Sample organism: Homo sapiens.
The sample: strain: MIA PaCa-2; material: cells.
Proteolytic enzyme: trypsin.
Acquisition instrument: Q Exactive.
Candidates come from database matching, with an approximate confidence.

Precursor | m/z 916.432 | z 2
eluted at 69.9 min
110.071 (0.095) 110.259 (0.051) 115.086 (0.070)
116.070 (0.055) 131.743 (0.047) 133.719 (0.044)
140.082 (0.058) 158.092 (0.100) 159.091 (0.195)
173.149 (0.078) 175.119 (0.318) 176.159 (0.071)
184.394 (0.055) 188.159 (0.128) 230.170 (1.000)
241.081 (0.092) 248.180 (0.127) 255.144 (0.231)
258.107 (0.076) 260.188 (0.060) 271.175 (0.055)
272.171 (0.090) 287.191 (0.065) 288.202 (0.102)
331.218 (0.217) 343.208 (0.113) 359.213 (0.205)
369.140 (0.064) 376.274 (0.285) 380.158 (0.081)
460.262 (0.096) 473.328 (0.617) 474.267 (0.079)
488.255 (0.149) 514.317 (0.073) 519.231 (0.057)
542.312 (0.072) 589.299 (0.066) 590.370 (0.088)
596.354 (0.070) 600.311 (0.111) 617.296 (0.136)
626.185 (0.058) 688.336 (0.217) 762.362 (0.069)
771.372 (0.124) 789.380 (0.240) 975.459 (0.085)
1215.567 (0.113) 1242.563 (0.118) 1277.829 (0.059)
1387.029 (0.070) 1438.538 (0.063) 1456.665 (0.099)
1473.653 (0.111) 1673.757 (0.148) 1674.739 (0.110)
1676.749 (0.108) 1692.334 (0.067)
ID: [+229.1629]-EEEATWQEQEAPR (confidence 99%)
Calculated monoisotopic mass: 1830.8587 Da
Intensity explained: 51%
Bond coverage: 10 of 12
Peaks accounted for: {"y1-NH3": 158.09, "imm. W": 159.09, "y1": 175.12, "intact tag": 230.17, "y2-NH3": 255.14, "y2": 272.17, "a1": 331.22, "y3": 343.21, "b1": 359.21, "a2": 460.26, "b2": 488.26, "a3": 589.30, "y5": 600.31, "b3": 617.30, "b4": 688.34, "b5-H2O": 771.37, "b5": 789.38, "b6": 975.46, "y10": 1215.57, "y12": 1473.65}